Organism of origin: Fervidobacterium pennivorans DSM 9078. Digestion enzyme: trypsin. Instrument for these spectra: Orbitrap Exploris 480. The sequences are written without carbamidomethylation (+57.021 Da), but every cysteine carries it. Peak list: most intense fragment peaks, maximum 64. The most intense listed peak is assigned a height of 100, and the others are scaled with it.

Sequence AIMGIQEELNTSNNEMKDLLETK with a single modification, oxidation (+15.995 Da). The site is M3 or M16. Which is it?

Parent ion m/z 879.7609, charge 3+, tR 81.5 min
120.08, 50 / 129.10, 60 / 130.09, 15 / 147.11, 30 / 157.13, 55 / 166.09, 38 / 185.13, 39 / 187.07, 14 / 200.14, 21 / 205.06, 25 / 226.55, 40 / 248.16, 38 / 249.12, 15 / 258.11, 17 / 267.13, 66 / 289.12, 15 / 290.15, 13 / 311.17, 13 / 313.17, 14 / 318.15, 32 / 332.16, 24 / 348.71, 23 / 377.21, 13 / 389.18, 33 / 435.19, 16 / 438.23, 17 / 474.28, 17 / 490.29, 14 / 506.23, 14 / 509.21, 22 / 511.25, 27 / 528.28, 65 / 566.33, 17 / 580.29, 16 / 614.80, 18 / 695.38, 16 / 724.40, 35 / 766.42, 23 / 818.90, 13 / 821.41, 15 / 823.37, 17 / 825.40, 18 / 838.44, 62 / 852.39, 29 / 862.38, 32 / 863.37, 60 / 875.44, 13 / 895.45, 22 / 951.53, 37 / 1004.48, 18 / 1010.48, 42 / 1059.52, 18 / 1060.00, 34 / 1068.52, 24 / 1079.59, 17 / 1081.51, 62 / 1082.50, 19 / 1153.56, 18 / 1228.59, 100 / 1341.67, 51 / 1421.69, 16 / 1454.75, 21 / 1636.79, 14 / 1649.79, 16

AIM[Oxidation]GIQEELNTSNNEMKDLLETK, modified at M3. When tested against b3 at 332.16, b4 at 389.18 and y18^2+ at 1068.52, the placement at M3 holds and the placement at M16 does not.

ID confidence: 99%
Peaks accounted for:
y1 147.11
y2 248.16
y3 377.21
y4 490.29
y12 1421.69
y14 1636.79
y14^2+ 818.90
y15^2+ 875.44
y17^2+ 1004.48
y18^2+ 1068.52
y20^2+ 1153.56
b2 185.13
b3 332.16
b4 389.18
y1-H2O 129.10
y1-NH3 130.09
y18-NH3^2+ 1060.00
b6-CH4SO 566.33
b7-CH4SO 695.38
a2 157.13
int IM[Oxidation]G 318.15